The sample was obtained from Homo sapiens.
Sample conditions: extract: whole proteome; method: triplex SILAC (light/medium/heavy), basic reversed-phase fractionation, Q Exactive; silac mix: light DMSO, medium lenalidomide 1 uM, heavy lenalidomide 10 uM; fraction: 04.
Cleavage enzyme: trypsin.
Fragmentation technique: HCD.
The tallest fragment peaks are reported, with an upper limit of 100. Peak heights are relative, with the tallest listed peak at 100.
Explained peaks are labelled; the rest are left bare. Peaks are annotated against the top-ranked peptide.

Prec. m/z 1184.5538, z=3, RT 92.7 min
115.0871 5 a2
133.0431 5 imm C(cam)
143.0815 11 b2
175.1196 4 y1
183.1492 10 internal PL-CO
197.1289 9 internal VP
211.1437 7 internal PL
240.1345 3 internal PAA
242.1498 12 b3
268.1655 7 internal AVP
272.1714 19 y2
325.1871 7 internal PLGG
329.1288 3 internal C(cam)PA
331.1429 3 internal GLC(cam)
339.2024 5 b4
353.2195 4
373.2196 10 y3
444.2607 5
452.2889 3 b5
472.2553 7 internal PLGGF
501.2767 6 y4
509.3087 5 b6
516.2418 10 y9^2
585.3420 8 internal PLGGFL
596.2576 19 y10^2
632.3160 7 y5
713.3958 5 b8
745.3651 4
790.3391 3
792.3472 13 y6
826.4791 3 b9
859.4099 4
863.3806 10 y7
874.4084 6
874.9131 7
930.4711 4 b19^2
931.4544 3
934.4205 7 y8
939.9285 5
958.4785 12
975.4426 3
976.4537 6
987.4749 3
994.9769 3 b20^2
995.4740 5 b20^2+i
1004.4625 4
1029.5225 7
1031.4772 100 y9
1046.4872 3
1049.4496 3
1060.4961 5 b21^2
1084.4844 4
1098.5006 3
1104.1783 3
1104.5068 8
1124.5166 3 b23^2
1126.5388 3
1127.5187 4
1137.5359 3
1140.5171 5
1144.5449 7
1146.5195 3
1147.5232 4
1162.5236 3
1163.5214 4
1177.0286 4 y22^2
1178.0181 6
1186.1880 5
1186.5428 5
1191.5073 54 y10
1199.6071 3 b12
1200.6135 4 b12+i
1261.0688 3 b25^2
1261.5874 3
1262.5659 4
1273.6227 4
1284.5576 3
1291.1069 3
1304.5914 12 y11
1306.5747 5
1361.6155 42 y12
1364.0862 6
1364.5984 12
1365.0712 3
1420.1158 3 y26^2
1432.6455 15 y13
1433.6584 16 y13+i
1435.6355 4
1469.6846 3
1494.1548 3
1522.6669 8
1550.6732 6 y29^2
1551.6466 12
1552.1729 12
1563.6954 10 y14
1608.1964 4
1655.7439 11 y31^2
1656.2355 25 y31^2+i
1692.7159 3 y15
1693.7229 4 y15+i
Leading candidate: AAVPLGGFLC(cam)NVADKSGAMEMAGLC(cam)PAAC(cam)MQTPR - almost certain, 99%
PTMs: carbamidomethylation on C10, carbamidomethylation on C25 and carbamidomethylation on C29; Chemical formula: C148H243N43O46S6; Monoisotopic mass: 3550.6322 Da; Intensity explained: 70%; Protein: FAST kinase domain-containing protein 5, mitochondrial (FASTKD5, Q7L8L6); Position in protein: 661-694; Observed mass: 3550.640 Da